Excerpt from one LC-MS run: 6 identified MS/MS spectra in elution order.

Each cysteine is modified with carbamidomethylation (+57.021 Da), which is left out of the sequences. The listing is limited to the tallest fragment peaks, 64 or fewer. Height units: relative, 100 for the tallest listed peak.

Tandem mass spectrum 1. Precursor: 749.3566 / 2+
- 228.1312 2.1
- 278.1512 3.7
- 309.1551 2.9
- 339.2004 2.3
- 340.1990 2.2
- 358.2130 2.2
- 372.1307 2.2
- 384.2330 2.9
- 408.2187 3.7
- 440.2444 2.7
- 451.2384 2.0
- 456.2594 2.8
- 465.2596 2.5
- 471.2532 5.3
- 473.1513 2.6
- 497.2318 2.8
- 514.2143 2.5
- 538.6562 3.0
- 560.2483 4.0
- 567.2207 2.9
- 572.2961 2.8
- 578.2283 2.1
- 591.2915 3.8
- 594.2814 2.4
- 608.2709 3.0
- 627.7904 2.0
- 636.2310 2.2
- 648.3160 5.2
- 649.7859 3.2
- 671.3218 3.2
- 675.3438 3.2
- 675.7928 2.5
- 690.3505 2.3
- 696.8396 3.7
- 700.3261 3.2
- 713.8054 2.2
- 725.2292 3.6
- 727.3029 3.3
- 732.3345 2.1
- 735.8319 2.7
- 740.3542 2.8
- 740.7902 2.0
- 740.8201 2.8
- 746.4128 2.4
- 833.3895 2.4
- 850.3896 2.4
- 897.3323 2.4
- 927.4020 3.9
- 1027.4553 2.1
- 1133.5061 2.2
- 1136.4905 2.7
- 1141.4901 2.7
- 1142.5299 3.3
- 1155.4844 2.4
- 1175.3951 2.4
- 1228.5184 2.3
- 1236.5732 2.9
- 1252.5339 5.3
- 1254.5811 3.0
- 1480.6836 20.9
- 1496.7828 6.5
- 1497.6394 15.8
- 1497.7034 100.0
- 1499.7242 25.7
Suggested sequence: DKLNTYDTGDEVK (confidence 90%)
Molecular formula: C63H100N16O26; Precursor error: -0.5 ppm; Cleavages seen: 6 of 12; Stretches of unproven order: D1-K2, Y6-D7, T8-E11, V12-K13
Matched peaks:
- 228.1312 2.1 ?
- 278.1512 3.7 ?
- 309.1551 2.9 ?
- 339.2004 2.3 b3-H2O
- 340.1990 2.2 ?
- 358.2130 2.2 ?
- 372.1307 2.2 ?
- 384.2330 2.9 ?
- 408.2187 3.7 ?
- 440.2444 2.7 ?
- 451.2384 2.0 ?
- 456.2594 2.8 ?
- 465.2596 2.5 ?
- 471.2532 5.3 b4
- 473.1513 2.6 ?
- 497.2318 2.8 ?
- 514.2143 2.5 ?
- 538.6562 3.0 ?
- 560.2483 4.0 ?
- 567.2207 2.9 ?
- 572.2961 2.8 b5
- 578.2283 2.1 ?
- 591.2915 3.8 ?
- 594.2814 2.4 ?
- 608.2709 3.0 ?
- 627.7904 2.0 y11^2
- 636.2310 2.2 ?
- 648.3160 5.2 y6
- 649.7859 3.2 ?
- 671.3218 3.2 ?
- 675.3438 3.2 ?
- 675.7928 2.5 ?
- 690.3505 2.3 ?
- 696.8396 3.7 ?
- 700.3261 3.2 ?
- 713.8054 2.2 ?
- 725.2292 3.6 ?
- 727.3029 3.3 ?
- 732.3345 2.1 ?
- 735.8319 2.7 ?
- 740.3542 2.8 precursor-H2O^2
- 740.7902 2.0 ?
- 740.8201 2.8 ?
- 746.4128 2.4 ?
- 833.3895 2.4 ?
- 850.3896 2.4 b7
- 897.3323 2.4 ?
- 927.4020 3.9 ?
- 1027.4553 2.1 y9
- 1133.5061 2.2 ?
- 1136.4905 2.7 ?
- 1141.4901 2.7 y10
- 1142.5299 3.3 ?
- 1155.4844 2.4 ?
- 1175.3951 2.4 ?
- 1228.5184 2.3 ?
- 1236.5732 2.9 y11-H2O
- 1252.5339 5.3 b11
- 1254.5811 3.0 y11
- 1480.6836 20.9 ?
- 1496.7828 6.5 ?
- 1497.6394 15.8 ?
- 1497.7034 100.0 precursor
- 1499.7242 25.7 ?

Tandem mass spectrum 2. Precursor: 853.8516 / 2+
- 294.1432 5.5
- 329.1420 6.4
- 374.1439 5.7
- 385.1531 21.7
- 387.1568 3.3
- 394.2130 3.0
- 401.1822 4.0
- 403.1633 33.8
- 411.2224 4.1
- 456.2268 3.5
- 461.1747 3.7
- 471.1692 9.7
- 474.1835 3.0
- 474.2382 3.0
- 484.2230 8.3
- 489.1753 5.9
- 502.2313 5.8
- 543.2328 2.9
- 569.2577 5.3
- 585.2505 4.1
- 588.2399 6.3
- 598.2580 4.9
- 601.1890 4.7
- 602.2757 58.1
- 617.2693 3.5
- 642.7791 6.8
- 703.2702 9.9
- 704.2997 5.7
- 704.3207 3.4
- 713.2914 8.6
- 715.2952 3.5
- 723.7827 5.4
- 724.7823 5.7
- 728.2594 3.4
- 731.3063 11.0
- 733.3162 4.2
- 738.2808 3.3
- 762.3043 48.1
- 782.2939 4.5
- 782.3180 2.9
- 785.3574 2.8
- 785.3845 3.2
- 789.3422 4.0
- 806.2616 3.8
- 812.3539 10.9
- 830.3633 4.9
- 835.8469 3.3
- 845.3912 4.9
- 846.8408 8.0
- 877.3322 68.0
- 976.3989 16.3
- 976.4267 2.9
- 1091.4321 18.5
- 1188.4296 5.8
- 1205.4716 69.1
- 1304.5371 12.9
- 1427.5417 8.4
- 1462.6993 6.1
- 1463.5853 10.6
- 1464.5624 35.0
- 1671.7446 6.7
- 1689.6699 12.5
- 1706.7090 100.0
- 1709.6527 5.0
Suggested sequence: ELCVNDVDCPNDEK (confidence 99%)
Molecular formula: C67H107N19O29S2; Precursor error: -2.2 ppm; Cleavages seen: 8 of 13; Stretches of unproven order: E1-L2, P10-K14
Matched peaks:
- 294.1432 5.5 ?
- 329.1420 6.4 int(VND)
- 374.1439 5.7 ?
- 385.1531 21.7 b3-H2O
- 387.1568 3.3 ?
- 394.2130 3.0 ?
- 401.1822 4.0 ?
- 403.1633 33.8 b3
- 411.2224 4.1 ?
- 456.2268 3.5 ?
- 461.1747 3.7 ?
- 471.1692 9.7 ?
- 474.1835 3.0 ?
- 474.2382 3.0 a4
- 484.2230 8.3 b4-H2O
- 489.1753 5.9 int(CVND)
- 502.2313 5.8 b4
- 543.2328 2.9 ?
- 569.2577 5.3 ?
- 585.2505 4.1 y5-NH3
- 588.2399 6.3 ?
- 598.2580 4.9 b5-H2O
- 601.1890 4.7 ?
- 602.2757 58.1 y5
- 617.2693 3.5 ?
- 642.7791 6.8 ?
- 703.2702 9.9 ?
- 704.2997 5.7 ?
- 704.3207 3.4 ?
- 713.2914 8.6 b6-H2O
- 715.2952 3.5 ?
- 723.7827 5.4 y12-H2O^2
- 724.7823 5.7 ?
- 728.2594 3.4 ?
- 731.3063 11.0 b6
- 733.3162 4.2 ?
- 738.2808 3.3 ?
- 762.3043 48.1 y6
- 782.2939 4.5 ?
- 782.3180 2.9 ?
- 785.3574 2.8 ?
- 785.3845 3.2 ?
- 789.3422 4.0 ?
- 806.2616 3.8 ?
- 812.3539 10.9 b7-H2O
- 830.3633 4.9 b7
- 835.8469 3.3 ?
- 845.3912 4.9 ?
- 846.8408 8.0 ?
- 877.3322 68.0 y7
- 976.3989 16.3 y8
- 976.4267 2.9 ?
- 1091.4321 18.5 y9
- 1188.4296 5.8 y10-NH3
- 1205.4716 69.1 y10
- 1304.5371 12.9 y11
- 1427.5417 8.4 ?
- 1462.6993 6.1 ?
- 1463.5853 10.6 ?
- 1464.5624 35.0 y12
- 1671.7446 6.7 ?
- 1689.6699 12.5 ?
- 1706.7090 100.0 ?
- 1709.6527 5.0 ?

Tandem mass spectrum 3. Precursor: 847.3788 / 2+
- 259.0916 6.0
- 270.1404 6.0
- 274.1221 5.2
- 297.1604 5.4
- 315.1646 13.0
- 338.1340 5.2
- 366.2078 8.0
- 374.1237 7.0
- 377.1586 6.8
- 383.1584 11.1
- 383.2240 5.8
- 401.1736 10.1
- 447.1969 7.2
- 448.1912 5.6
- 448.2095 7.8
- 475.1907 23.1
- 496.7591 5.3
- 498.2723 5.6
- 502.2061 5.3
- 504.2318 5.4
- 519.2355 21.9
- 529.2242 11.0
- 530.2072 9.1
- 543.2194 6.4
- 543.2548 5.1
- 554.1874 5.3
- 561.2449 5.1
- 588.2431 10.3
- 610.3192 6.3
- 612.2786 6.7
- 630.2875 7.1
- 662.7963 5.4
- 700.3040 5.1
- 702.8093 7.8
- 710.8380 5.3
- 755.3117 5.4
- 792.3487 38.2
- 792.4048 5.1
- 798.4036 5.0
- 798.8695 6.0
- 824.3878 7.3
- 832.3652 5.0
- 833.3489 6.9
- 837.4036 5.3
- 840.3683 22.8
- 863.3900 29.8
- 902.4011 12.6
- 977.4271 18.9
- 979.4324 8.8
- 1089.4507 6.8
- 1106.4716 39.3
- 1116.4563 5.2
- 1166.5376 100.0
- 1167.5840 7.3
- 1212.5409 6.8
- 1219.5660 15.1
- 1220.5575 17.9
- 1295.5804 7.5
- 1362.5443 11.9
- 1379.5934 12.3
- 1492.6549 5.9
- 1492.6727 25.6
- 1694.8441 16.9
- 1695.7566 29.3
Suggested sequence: NSLCIENACIAADDK (confidence 99%)
Molecular formula: C67H112N20O27S2; Precursor error: -1.0 ppm; Cleavages seen: 9 of 14; Stretches of unproven order: N1-S2, C9-I10, A12-K15
Matched peaks:
- 259.0916 6.0 ?
- 270.1404 6.0 ?
- 274.1221 5.2 ?
- 297.1604 5.4 b3-H2O
- 315.1646 13.0 b3
- 338.1340 5.2 ?
- 366.2078 8.0 ?
- 374.1237 7.0 ?
- 377.1586 6.8 ?
- 383.1584 11.1 ?
- 383.2240 5.8 ?
- 401.1736 10.1 ?
- 447.1969 7.2 a4
- 448.1912 5.6 ?
- 448.2095 7.8 y4
- 475.1907 23.1 b4
- 496.7591 5.3 ?
- 498.2723 5.6 ?
- 502.2061 5.3 y5-NH3
- 504.2318 5.4 ?
- 519.2355 21.9 y5
- 529.2242 11.0 ?
- 530.2072 9.1 ?
- 543.2194 6.4 ?
- 543.2548 5.1 ?
- 554.1874 5.3 ?
- 561.2449 5.1 ?
- 588.2431 10.3 ?
- 610.3192 6.3 ?
- 612.2786 6.7 ?
- 630.2875 7.1 ?
- 662.7963 5.4 ?
- 700.3040 5.1 b6-NH3
- 702.8093 7.8 ?
- 710.8380 5.3 ?
- 755.3117 5.4 ?
- 792.3487 38.2 y7
- 792.4048 5.1 ?
- 798.4036 5.0 ?
- 798.8695 6.0 ?
- 824.3878 7.3 ?
- 832.3652 5.0 ?
- 833.3489 6.9 ?
- 837.4036 5.3 ?
- 840.3683 22.8 ?
- 863.3900 29.8 y8
- 902.4011 12.6 b8
- 977.4271 18.9 y9
- 979.4324 8.8 ?
- 1089.4507 6.8 y10-NH3
- 1106.4716 39.3 y10
- 1116.4563 5.2 ?
- 1166.5376 100.0 ?
- 1167.5840 7.3 ?
- 1212.5409 6.8 ?
- 1219.5660 15.1 y11
- 1220.5575 17.9 ?
- 1295.5804 7.5 ?
- 1362.5443 11.9 y12-NH3
- 1379.5934 12.3 y12
- 1492.6549 5.9 ?
- 1492.6727 25.6 y13
- 1694.8441 16.9 ?
- 1695.7566 29.3 ?

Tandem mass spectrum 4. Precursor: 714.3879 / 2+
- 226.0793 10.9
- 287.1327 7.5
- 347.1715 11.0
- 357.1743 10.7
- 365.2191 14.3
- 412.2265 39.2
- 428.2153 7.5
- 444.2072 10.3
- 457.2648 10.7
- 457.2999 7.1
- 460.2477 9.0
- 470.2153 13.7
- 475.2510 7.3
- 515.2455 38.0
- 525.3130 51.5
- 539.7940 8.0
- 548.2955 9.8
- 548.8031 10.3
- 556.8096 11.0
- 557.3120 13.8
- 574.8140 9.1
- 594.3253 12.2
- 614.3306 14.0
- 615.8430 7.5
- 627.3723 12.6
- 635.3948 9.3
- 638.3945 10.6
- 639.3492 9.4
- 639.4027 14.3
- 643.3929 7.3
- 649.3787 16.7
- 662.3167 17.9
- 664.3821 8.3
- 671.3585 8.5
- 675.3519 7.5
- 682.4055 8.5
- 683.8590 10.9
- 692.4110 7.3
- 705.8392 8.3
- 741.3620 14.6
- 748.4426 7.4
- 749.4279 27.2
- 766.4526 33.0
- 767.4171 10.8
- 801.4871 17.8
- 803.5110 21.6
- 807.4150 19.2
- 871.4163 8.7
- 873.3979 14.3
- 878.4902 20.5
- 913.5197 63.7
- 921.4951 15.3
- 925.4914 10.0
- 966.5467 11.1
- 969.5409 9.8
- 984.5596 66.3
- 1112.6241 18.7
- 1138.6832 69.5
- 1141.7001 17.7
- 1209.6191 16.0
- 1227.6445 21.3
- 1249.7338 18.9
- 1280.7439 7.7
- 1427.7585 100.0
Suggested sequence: SLDQAFQILHQK (confidence 99%)
Molecular formula: C64H102N18O19; Precursor error: +3.1 ppm; Cleavages seen: 8 of 11; Stretches of unproven order: S1-L2, H10-K12
Matched peaks:
- 226.0793 10.9 ?
- 287.1327 7.5 ?
- 347.1715 11.0 int(QAF)
- 357.1743 10.7 int(LDQ)
- 365.2191 14.3 ?
- 412.2265 39.2 y3
- 428.2153 7.5 int(LDQA)
- 444.2072 10.3 b4
- 457.2648 10.7 y7^2
- 457.2999 7.1 ?
- 460.2477 9.0 ?
- 470.2153 13.7 ?
- 475.2510 7.3 ?
- 515.2455 38.0 b5
- 525.3130 51.5 y4
- 539.7940 8.0 ?
- 548.2955 9.8 y9-NH3^2
- 548.8031 10.3 ?
- 556.8096 11.0 y9^2
- 557.3120 13.8 y9^2 iso1
- 574.8140 9.1 ?
- 594.3253 12.2 ?
- 614.3306 14.0 y10^2
- 615.8430 7.5 ?
- 627.3723 12.6 ?
- 635.3948 9.3 ?
- 638.3945 10.6 y5
- 639.3492 9.4 ?
- 639.4027 14.3 ?
- 643.3929 7.3 ?
- 649.3787 16.7 ?
- 662.3167 17.9 b6
- 664.3821 8.3 ?
- 671.3585 8.5 ?
- 675.3519 7.5 ?
- 682.4055 8.5 ?
- 683.8590 10.9 ?
- 692.4110 7.3 ?
- 705.8392 8.3 ?
- 741.3620 14.6 ?
- 748.4426 7.4 ?
- 749.4279 27.2 y6-NH3
- 766.4526 33.0 y6
- 767.4171 10.8 ?
- 801.4871 17.8 ?
- 803.5110 21.6 ?
- 807.4150 19.2 ?
- 871.4163 8.7 ?
- 873.3979 14.3 ?
- 878.4902 20.5 ?
- 913.5197 63.7 y7
- 921.4951 15.3 ?
- 925.4914 10.0 ?
- 966.5467 11.1 ?
- 969.5409 9.8 ?
- 984.5596 66.3 y8
- 1112.6241 18.7 y9
- 1138.6832 69.5 ?
- 1141.7001 17.7 ?
- 1209.6191 16.0 y10-H2O
- 1227.6445 21.3 y10
- 1249.7338 18.9 ?
- 1280.7439 7.7 ?
- 1427.7585 100.0 precursor

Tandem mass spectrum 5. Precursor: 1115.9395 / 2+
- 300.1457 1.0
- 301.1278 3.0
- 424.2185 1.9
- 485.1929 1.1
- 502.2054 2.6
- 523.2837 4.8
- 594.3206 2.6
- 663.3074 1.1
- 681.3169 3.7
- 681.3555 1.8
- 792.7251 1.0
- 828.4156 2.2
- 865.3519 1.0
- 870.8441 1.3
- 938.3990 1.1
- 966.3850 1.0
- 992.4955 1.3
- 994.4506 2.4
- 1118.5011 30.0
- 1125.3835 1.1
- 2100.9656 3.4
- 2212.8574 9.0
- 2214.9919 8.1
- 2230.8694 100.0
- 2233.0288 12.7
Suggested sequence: NWNSCCTSDDYFSAVNYK (confidence 90%)
Molecular formula: C95H131N25O34S2; Precursor error: -3.9 ppm; Cleavages seen: 8 of 17; Stretches of unproven order: N1-W2, N3-S4, C5-D9, D10-Y11, N16-K18
Matched peaks:
- 300.1457 1.0 ?
- 301.1278 3.0 b2
- 424.2185 1.9 y3
- 485.1929 1.1 ?
- 502.2054 2.6 b4
- 523.2837 4.8 y4
- 594.3206 2.6 y5
- 663.3074 1.1 ?
- 681.3169 3.7 ?
- 681.3555 1.8 y6
- 792.7251 1.0 ?
- 828.4156 2.2 y7
- 865.3519 1.0 y14^2
- 870.8441 1.3 ?
- 938.3990 1.1 ?
- 966.3850 1.0 ?
- 992.4955 1.3 ?
- 994.4506 2.4 ?
- 1118.5011 30.0 ?
- 1125.3835 1.1 b9
- 2100.9656 3.4 ?
- 2212.8574 9.0 ?
- 2214.9919 8.1 ?
- 2230.8694 100.0 precursor
- 2233.0288 12.7 ?

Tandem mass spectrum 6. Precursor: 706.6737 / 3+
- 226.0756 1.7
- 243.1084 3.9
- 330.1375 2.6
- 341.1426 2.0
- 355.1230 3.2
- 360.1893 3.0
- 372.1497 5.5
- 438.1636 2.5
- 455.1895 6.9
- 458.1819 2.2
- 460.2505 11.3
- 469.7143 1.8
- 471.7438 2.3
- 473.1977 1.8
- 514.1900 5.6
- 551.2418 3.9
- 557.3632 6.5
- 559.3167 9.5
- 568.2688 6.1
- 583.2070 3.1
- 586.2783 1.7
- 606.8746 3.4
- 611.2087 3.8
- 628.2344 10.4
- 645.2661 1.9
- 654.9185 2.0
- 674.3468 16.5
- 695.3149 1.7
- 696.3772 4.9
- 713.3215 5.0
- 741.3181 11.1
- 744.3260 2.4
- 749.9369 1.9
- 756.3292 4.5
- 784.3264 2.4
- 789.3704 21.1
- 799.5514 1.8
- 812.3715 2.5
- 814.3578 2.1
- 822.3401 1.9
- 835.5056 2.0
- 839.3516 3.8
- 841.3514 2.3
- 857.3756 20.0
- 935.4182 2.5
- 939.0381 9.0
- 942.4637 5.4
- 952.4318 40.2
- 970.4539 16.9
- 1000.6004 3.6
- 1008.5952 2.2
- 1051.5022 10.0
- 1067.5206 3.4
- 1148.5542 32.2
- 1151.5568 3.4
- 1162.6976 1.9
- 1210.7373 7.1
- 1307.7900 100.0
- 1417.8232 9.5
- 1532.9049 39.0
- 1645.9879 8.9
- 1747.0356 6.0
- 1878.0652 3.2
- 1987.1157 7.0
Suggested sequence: TKPWDDNIPVYDDVLDGR (confidence 90%)
Molecular formula: C94H140N24O32; Precursor error: -3.4 ppm; Cleavages seen: 8 of 17; Stretches of unproven order: T1-N7, L15-R18
Matched peaks:
- 226.0756 1.7 ?
- 243.1084 3.9 ?
- 330.1375 2.6 y3-NH3
- 341.1426 2.0 ?
- 355.1230 3.2 ?
- 360.1893 3.0 int(PVY)
- 372.1497 5.5 ?
- 438.1636 2.5 ?
- 455.1895 6.9 ?
- 458.1819 2.2 ?
- 460.2505 11.3 y4
- 469.7143 1.8 ?
- 471.7438 2.3 ?
- 473.1977 1.8 ?
- 514.1900 5.6 int(PWDD)
- 551.2418 3.9 ?
- 557.3632 6.5 ?
- 559.3167 9.5 y5
- 568.2688 6.1 ?
- 583.2070 3.1 ?
- 586.2783 1.7 ?
- 606.8746 3.4 ?
- 611.2087 3.8 ?
- 628.2344 10.4 int(PWDDN)
- 645.2661 1.9 ?
- 654.9185 2.0 ?
- 674.3468 16.5 y6
- 695.3149 1.7 ?
- 696.3772 4.9 ?
- 713.3215 5.0 ?
- 741.3181 11.1 int(PWDDNI)
- 744.3260 2.4 ?
- 749.9369 1.9 ?
- 756.3292 4.5 ?
- 784.3264 2.4 ?
- 789.3704 21.1 y7
- 799.5514 1.8 ?
- 812.3715 2.5 ?
- 814.3578 2.1 ?
- 822.3401 1.9 ?
- 835.5056 2.0 ?
- 839.3516 3.8 ?
- 841.3514 2.3 ?
- 857.3756 20.0 b7
- 935.4182 2.5 ?
- 939.0381 9.0 ?
- 942.4637 5.4 a8
- 952.4318 40.2 y8
- 970.4539 16.9 b8
- 1000.6004 3.6 ?
- 1008.5952 2.2 ?
- 1051.5022 10.0 y9
- 1067.5206 3.4 b9
- 1148.5542 32.2 y10
- 1151.5568 3.4 ?
- 1162.6976 1.9 ?
- 1210.7373 7.1 ?
- 1307.7900 100.0 ?
- 1417.8232 9.5 ?
- 1532.9049 39.0 ?
- 1645.9879 8.9 ?
- 1747.0356 6.0 ?
- 1878.0652 3.2 ?
- 1987.1157 7.0 ?

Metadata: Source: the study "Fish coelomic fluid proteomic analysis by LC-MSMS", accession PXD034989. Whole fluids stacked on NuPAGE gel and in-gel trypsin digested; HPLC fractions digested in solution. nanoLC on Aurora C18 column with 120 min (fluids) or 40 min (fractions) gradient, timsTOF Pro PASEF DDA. Protease: trypsin. Spectrometer: timsTOF Pro.